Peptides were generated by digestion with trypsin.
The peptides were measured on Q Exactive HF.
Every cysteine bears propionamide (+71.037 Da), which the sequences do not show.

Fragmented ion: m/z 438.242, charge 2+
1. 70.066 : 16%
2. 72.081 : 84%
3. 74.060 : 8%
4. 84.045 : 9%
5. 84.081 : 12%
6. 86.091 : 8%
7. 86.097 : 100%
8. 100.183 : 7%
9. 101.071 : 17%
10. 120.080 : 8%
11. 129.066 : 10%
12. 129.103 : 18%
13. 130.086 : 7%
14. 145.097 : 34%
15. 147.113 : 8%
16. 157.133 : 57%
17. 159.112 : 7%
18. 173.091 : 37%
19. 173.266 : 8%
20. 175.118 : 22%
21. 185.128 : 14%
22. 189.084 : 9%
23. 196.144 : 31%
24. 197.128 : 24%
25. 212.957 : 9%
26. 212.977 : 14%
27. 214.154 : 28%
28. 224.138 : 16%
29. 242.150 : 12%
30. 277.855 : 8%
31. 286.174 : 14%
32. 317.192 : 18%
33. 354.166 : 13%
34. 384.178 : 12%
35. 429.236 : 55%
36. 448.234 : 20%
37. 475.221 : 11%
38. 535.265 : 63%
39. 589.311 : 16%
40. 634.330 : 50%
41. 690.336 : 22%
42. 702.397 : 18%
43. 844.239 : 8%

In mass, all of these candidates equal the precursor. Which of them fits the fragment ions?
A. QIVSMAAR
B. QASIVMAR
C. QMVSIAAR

Candidate A. Matching b and y ions: 6 for A, 1 for B and 2 for C.

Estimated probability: 0.99
Explained peaks: 175.118 (y1); 317.192 (y3); 448.234 (y4); 535.265 (y5); 634.330 (y6); 242.150 (b2); 224.138 (b2-18); 101.071 (a1); 214.154 (a2); 429.236 (precursor-18^2+); 72.081 (V immonium); 84.045 (Q-17 immonium); 86.097 (L/I immonium)